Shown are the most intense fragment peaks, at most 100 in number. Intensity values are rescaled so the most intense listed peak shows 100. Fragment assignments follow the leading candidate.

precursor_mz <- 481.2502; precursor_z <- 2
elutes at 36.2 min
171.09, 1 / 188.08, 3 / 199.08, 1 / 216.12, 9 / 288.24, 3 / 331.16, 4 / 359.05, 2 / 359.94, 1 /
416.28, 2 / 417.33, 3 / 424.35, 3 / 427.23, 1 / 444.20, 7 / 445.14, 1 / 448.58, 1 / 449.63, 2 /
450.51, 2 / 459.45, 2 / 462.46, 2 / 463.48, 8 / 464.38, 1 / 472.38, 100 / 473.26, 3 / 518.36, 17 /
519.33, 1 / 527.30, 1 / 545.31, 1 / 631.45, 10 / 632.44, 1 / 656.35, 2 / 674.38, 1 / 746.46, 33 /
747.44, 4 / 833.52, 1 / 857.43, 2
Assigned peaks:
ion	m/z
y2	288.24
y3	417.33
y4	518.36
y5	631.45
y6	746.46
y7²⁺	424.35
b2	216.12
b3	331.16
b4	444.20
b5	545.31
b6	674.38
a2	188.08
prec-H2O²⁺	472.38
b4 13C	445.14
y4 13C	519.33
y5 13C	632.44
y6 13C	747.44
Candidate: NTDITELR
Posterior probability: 99%
Elemental formula: C39H68N12O16
Monoisotopic mass: 960.4876 Da
Backbone bonds with an ion: 6 of 7
Protein's organism: Clostridioides difficile
Residues the ladder does not order: L7-R8

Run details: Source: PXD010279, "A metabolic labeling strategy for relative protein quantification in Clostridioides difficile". organism=Clostridioides difficile 630. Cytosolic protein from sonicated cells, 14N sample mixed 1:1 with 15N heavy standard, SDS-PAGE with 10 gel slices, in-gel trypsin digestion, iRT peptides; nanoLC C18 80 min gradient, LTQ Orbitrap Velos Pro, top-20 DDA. Sample details: strain: 630Δerm; material: cells; extract: cytosolic protein fraction; medium: brain heart infusion (BHI) complex medium; time: late exponential phase; internal standard: 15N-labelled cells grown on 15N-CDCM. The digest was prepared with trypsin. Instrument = LTQ Orbitrap Velos; fragmentation = CID. The fragment scans are low resolution (about ±0.5 m/z).